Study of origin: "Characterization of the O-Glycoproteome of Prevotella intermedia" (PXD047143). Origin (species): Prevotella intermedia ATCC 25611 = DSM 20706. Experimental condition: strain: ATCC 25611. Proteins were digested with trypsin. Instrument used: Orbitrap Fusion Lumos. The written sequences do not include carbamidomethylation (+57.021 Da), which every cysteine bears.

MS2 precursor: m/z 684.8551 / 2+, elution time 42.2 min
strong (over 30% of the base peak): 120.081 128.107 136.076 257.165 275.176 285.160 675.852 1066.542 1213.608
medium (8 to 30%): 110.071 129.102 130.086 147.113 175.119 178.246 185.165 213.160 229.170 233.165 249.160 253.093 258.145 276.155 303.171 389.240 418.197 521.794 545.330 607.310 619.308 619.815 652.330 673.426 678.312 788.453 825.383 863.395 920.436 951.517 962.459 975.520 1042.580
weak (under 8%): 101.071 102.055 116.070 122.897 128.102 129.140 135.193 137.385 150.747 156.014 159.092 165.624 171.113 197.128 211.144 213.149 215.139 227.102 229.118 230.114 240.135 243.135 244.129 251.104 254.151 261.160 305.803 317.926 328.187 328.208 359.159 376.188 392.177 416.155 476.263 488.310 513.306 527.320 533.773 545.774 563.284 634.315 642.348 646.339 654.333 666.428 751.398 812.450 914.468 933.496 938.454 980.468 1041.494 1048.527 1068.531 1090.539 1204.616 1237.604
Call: [Acetyl]-LFDYDKGVIEK [85%]; or another sequence or form [15%]
Modifications: acetylation on the N-terminus
Monoisotopic mass: 1367.6973 Da
Share of listed intensity explained: 61%
Bonds covered: 10 of 10
Measured neutral mass: 1367.696 Da
Order not fixed by the main ion series: none
Marked peaks: 147.113 y1 | 276.155 y2 | 389.240 y3 | 488.310 y4 | 545.330 y5 | 673.426 y6 | 788.453 y7 | 951.517 y8 | 476.263 y8²⁺ | 1066.542 y9 | 533.773 y9²⁺ | 1213.608 y10 | 607.310 y10²⁺ | 303.171 b2 | 418.197 b3 | 980.468 b8 | 129.102 y1-H2O | 130.086 y1-NH3 | 258.145 y2-H2O | 527.320 y5-H2O | 328.208 y6-H2O²⁺ | 933.496 y8-H2O | 1048.527 y9-H2O | 285.160 b2-H2O | 863.395 b7-H2O | 962.459 b8-H2O | 128.107 a1 | 275.176 a2 | 675.852 prec-H2O²⁺ | 185.165 int. VI-CO | 213.160 int. VI | 215.139 int. IE-CO | 243.135 int. IE | 244.129 int. DK | 102.055 imm(E) | 120.081 imm(F) | 136.076 imm(Y)